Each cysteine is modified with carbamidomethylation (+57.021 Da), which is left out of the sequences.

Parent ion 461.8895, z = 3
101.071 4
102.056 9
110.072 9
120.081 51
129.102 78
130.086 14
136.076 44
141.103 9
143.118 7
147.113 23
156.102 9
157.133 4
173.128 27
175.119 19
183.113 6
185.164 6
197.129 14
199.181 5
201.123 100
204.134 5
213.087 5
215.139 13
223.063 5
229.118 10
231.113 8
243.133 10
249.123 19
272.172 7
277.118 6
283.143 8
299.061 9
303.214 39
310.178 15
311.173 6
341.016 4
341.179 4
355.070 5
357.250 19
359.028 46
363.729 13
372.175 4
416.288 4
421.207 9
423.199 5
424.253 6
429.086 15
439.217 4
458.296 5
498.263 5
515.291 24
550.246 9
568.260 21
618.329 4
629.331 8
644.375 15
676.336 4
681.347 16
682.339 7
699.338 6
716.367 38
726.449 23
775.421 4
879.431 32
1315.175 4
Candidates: {"DIEFYSNPDKR": "almost certain"}
Modifications: none
Calculated monoisotopic mass: 1382.6466 Da
Matched intensity: 40%
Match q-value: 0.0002
Fragment annotation:
m/z 102.056: E immonium
m/z 120.081: F immonium
m/z 136.076: Y immonium
m/z 175.119: y1+
m/z 201.123: a2+
m/z 229.118: b2+
m/z 303.214: y2+
m/z 341.179: internal PDK
m/z 498.263: y4-NH3+
m/z 515.291: y4+
m/z 629.331: y5+
m/z 699.338: y6-NH3+
m/z 716.367: y6+
m/z 879.431: y7+

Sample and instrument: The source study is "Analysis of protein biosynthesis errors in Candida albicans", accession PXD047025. Sample organism: Candida albicans. Experimental condition: strain: T0; genotype: wild type; material: cells; medium: YPD; time: exponential phase (OD 1.0-1.5). Proteolytic enzyme: trypsin. Instrument of acquisition: Q Exactive.